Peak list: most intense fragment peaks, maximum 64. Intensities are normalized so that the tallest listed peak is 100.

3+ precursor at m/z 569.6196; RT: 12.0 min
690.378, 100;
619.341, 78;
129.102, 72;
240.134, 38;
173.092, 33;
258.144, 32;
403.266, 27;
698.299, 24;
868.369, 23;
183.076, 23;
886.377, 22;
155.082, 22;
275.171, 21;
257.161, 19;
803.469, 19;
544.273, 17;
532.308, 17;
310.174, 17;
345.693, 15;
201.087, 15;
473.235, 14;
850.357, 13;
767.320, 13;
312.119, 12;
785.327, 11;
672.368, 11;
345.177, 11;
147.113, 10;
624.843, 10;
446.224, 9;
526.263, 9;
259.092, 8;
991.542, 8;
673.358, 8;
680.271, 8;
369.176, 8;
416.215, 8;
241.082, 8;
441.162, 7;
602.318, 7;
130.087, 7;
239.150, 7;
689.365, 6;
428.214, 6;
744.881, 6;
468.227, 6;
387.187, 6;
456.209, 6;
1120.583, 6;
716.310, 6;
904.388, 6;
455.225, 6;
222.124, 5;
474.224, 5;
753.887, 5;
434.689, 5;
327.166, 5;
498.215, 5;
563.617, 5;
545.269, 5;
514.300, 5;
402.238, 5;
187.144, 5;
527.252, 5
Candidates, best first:
- EAEEKESTLASEKQK: 0.99
Formula: C70H119N19O30
Monoisotopic mass: 1705.8370 Da
Share of listed intensity explained: 78%
Bond coverage: 12 of 14
Order not fixed by the main ion series: E1-A2, S7-T8
Identified fragments:
mz,ion
690.378,y6
619.341,y5
129.102,y1-18
173.092,a2
258.144,y2-17
403.266,y3
698.299,b6-18
183.076,b2-18
886.377,b8-18
275.171,y2
257.161,y2-18
803.469,y7
532.308,y4
310.174,y5^2
345.693,y6^2
201.087,b2
473.235,int(SEKQ)
312.119,b3-18
785.327,b7-18
672.368,y6-18
345.177,int(KES)
147.113,y1
624.843,y11^2
446.224,int(KEST)
259.092,int(EE)
991.542,y9
673.358,y6-17
369.176,int(EEK-18)
416.215,int(ASEK)
241.082,int(EE-18)
441.162,b4-18
602.318,y5-17
130.087,y1-17
689.365,y12^2
744.881,y13-18^2
387.187,int(EEK)
1120.583,y10
716.310,b6
904.388,b8
753.887,y13^2
327.166,int(KES-18)
563.617,precursor-18^3
514.300,y4-18
402.238,y7^2

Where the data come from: Experimental condition: run type: standard. How were the ions fragmented? By HCD. The peptides are synthetic standards.